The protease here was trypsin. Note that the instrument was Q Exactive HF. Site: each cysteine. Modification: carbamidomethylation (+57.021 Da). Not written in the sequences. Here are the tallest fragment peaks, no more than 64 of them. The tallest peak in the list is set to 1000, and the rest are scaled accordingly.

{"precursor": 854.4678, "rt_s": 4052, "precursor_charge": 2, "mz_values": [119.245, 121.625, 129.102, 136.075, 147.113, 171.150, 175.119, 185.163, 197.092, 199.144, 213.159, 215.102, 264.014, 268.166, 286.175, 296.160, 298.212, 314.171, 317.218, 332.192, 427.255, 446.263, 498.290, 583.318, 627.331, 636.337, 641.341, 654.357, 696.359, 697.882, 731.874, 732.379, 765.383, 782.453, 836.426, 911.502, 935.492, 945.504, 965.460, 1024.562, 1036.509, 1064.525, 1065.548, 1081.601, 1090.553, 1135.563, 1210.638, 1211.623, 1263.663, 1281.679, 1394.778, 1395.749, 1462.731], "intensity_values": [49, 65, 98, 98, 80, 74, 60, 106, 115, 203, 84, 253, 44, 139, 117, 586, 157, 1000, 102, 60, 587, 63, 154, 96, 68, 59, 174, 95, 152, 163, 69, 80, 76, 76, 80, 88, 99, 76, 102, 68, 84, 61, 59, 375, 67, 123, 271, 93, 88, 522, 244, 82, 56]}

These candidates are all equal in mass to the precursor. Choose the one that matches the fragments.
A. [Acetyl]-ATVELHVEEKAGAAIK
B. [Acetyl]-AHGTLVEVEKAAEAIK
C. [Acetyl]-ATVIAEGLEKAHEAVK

C = [Acetyl]-ATVIAEGLEKAHEAVK. Matched b and y ions: 5 for A, 1 for B and 22 for C.

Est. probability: 0.99
Fragment assignments: 314.17 -> b3, 427.26 -> b4, 296.16 -> b3-H2O, 1281.68 -> y12, 1081.60 -> y10, 1210.64 -> y11, 215.10 -> b2, 1394.78 -> y13, 641.34 -> y12^2, 697.88 -> y13^2, 498.29 -> b5, 696.36 -> b13^2, 286.18 -> a3, 197.09 -> b2-H2O, 185.16 -> int. VI-CO, 317.22 -> y3, 129.10 -> y1-H2O, 583.32 -> y5, 654.36 -> y6, 911.50 -> y8, 1263.66 -> y12-H2O, 213.16 -> int. VI, 147.11 -> y1, 732.38 -> b14^2 M+1, 782.45 -> y7, 731.87 -> b14^2, 627.33 -> b6, 1024.56 -> y9, 446.26 -> y4, 636.34 -> y6-H2O, 1462.73 -> b14